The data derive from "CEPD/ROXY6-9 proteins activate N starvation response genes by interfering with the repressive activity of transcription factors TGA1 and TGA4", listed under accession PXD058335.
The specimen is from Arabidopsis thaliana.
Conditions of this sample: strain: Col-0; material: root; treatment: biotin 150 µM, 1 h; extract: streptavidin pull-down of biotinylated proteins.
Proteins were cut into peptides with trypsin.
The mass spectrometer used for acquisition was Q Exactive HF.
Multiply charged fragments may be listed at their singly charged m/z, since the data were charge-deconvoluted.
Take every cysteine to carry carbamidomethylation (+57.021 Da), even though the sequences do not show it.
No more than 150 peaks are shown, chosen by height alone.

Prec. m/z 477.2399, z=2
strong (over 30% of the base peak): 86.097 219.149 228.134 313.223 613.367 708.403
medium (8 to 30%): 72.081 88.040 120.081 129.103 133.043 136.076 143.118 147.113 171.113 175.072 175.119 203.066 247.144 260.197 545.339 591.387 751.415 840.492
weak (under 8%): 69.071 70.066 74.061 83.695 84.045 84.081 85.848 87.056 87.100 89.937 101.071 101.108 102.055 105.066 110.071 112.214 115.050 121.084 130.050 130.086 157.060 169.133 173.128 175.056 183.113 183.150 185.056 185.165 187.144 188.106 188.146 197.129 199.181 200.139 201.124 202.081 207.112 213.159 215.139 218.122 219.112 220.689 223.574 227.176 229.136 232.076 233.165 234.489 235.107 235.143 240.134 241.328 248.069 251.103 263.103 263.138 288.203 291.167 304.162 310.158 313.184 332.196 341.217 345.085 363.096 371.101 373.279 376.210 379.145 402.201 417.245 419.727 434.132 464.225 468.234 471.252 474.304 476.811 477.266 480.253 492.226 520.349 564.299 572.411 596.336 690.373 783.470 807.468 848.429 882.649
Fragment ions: y1 +K at 147.113; y2 +L at 260.197; y3 +I at 373.279; y4 +F at 520.349; y5 +A at 591.387; y6 +C at 751.415; y6(2+) at 376.210; y7(2+) +S at 419.727; b2 +DS at 203.066; b3 +C at 363.096; b4 +A at 434.132; y1-18 at 129.103; y1-17 at 130.086; b2-18 at 185.056; b3-18 at 345.085; a1 at 88.040; a2 at 175.072; p-18(2+) at 468.234; AFI internal at 332.196; CAF internal at 379.145; CAFI internal at 492.226; K-17 immonium at 84.081; L/I immonium at 86.097; K immonium at 101.108; F immonium at 120.081; C(cam) immonium at 133.043; L/I immonium+i at 87.100; F immonium+i at 121.084
Suggested sequence: DSCAFILK
Estimated probability: 0.99
Molecular formula: C42H68N10O13S; Theoretical neutral mass: 952.4688 Da; Precursor error: -3.7 ppm; Share of listed intensity explained: 35%; Bonds covered: 7 of 7; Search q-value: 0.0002; Precursor neutral mass: 952.465 Da; Residues the ladder does not order: none